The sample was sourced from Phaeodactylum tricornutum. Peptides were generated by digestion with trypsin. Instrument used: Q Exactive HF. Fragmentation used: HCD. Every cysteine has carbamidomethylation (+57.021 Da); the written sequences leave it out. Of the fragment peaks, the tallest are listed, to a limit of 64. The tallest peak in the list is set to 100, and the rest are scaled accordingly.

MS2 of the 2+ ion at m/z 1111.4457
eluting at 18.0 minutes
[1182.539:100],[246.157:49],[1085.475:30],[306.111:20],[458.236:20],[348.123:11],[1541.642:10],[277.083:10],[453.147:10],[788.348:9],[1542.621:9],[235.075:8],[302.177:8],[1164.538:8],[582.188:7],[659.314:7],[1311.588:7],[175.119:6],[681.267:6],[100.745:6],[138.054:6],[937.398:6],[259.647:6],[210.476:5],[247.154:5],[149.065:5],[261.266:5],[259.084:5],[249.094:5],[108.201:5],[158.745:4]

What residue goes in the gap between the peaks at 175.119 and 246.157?
It works out to 71.038, which fits alanine (A) (residue mass 71.037).

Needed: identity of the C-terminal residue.
Arginine (R).

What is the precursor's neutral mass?
Neutral mass: 2220.877 Da; formula: (m/z − 1.00728) × 2.

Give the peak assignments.
175.119 y1 | 246.157 y2 | 458.236 y4 | 659.314 y6 | 788.348 y7 | 1085.475 y10 | 1182.539 y11 | 1311.588 y12 | 1541.642 y14 | 235.075 b2 | 306.111 b3 | 453.147 b4 | 582.188 b5 | 681.267 b6 | 1164.538 y11-H2O | 277.083 internal M(ox)E | 348.123 internal AM(ox)E

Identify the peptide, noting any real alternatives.
* SM(ox)AM(ox)EVDDEPPAEESNPDAR | very high, 99%

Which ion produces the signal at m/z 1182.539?
m/z 1182.539 = y11; the last 11 residues (PPAEESNPDAR), charge 1+.

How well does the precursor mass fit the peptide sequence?
The calculated m/z comes out at 1111.4466, for an error of -0.8 ppm.

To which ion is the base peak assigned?
m/z 1182.539 is identified as y11, representing the last 11 residues (PPAEESNPDAR), charge 1+.

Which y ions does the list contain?
y1, y2, y4, y6, y7, y10, y11, y12 and y14.